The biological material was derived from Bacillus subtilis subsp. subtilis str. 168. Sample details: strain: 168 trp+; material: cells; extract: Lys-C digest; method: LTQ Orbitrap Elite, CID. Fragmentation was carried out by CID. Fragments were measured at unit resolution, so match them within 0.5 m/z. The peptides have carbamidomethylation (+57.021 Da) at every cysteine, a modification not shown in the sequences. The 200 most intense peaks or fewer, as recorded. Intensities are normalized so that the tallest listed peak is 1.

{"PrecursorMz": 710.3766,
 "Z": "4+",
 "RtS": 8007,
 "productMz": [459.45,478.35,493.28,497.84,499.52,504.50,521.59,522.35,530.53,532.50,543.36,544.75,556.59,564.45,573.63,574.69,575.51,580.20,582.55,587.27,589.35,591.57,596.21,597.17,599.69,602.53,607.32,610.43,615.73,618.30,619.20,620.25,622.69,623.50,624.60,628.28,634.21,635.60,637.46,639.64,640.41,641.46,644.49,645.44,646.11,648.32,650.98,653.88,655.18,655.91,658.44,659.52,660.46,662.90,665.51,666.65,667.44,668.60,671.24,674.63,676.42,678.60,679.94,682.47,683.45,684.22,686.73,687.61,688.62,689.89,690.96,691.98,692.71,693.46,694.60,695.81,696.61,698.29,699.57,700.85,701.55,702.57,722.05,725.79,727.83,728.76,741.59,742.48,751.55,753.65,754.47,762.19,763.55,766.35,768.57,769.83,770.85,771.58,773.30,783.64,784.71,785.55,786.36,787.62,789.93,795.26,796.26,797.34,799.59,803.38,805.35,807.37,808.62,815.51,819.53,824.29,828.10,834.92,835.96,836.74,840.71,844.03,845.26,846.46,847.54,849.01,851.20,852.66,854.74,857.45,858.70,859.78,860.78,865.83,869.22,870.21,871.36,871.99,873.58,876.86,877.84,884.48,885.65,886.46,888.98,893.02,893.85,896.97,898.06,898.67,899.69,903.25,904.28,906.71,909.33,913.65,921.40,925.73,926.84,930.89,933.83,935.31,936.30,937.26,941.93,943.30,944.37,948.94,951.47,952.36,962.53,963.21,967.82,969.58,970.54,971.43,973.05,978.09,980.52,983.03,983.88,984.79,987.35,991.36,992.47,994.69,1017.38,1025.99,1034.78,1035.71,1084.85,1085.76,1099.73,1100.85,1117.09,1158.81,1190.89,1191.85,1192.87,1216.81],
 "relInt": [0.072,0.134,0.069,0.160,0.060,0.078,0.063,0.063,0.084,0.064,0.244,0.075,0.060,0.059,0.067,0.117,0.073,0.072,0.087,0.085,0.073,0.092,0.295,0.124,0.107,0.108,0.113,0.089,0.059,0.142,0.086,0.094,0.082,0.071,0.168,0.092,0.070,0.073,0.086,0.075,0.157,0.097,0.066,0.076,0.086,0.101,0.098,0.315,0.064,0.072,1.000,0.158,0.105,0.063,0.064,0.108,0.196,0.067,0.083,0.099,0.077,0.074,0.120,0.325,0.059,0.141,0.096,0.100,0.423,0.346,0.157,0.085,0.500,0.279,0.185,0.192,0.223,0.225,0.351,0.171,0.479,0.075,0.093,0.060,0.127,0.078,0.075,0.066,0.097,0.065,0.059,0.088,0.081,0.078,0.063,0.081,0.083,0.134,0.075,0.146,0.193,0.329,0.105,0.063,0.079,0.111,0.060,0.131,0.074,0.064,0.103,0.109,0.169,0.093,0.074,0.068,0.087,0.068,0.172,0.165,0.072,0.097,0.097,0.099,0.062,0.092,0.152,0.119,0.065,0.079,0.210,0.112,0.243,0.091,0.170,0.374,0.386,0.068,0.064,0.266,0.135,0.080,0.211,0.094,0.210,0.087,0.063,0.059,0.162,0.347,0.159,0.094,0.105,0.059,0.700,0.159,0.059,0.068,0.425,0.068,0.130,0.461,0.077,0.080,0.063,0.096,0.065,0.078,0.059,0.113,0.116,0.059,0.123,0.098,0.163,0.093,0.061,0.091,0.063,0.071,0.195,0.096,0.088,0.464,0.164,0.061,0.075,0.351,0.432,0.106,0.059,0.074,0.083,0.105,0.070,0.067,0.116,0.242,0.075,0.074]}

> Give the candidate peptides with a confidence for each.
LADRSLELGEYFKSELESIDSPVIK
Reliability: very high, 99%

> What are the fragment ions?
y6: 658.44
y7 +I: 771.58
y24^3: 909.33
b7: 785.55
b8 +L: 898.67
b13^2: 762.19
b15^2 +SE: 870.21
b16^2 +L: 926.84
b17^2 +E: 991.36
b18^2 +S: 1034.78
y5 or b5: 543.36
y6 iso1: 659.52
b7 iso1: 786.36
b8 iso1: 899.69

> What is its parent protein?
Ornithine aminotransferase (rocD, P38021), residues 311 to 335.

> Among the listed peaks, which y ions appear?
y6, y7 and y24.